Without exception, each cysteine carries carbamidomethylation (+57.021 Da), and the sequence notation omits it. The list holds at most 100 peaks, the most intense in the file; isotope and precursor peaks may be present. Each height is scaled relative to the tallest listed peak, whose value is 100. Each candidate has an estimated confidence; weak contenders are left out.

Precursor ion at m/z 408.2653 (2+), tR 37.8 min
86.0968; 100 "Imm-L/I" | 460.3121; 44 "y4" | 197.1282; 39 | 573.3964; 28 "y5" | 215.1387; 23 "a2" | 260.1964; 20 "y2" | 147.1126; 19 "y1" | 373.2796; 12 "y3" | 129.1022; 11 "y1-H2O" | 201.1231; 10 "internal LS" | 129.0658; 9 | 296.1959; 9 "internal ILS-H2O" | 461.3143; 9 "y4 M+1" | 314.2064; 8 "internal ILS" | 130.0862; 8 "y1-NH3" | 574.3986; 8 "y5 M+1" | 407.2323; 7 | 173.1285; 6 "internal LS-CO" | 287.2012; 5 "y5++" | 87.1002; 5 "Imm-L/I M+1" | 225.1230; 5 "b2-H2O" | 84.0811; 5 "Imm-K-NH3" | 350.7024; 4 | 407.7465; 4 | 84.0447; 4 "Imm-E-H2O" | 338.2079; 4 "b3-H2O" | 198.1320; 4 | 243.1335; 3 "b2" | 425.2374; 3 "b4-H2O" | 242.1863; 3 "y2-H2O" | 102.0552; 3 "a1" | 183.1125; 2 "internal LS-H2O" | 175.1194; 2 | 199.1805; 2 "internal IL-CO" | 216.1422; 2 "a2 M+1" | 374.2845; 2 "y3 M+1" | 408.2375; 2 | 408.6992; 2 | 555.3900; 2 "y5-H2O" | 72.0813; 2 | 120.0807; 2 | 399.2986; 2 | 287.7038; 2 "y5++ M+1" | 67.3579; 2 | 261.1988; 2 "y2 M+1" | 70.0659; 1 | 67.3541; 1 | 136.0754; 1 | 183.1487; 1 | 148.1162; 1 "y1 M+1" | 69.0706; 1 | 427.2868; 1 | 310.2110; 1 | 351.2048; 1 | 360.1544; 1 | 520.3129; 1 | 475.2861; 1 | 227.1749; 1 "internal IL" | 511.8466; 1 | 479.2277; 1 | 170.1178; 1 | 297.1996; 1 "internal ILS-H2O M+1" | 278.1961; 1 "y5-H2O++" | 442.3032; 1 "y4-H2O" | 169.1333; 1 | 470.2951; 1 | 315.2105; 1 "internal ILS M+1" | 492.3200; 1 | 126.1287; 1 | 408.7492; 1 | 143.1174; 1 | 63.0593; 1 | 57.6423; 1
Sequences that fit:
1. EILSLLK	very likely
2. ELLSLLK	long shot
Chemical formula: C38H70N8O11 | Calculated mass: 814.5164 Da | Mass error: -0.4 ppm | Backbone bonds with an ion: 5 of 6 | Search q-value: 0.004 | Measured neutral mass: 814.516 Da | Residues whose order the peaks leave open: E1-I2

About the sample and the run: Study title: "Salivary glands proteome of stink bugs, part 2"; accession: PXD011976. The origin of the sample is Nezara viridula. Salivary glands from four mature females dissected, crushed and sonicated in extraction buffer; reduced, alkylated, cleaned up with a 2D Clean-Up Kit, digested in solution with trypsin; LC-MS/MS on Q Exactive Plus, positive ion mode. Conditions of this sample: material: salivary glands; sex and stage: mature female; extract: soluble protein extract, trypsin digest. Proteins were subjected to digestion with trypsin. Mass spectrometer: Q Exactive Plus.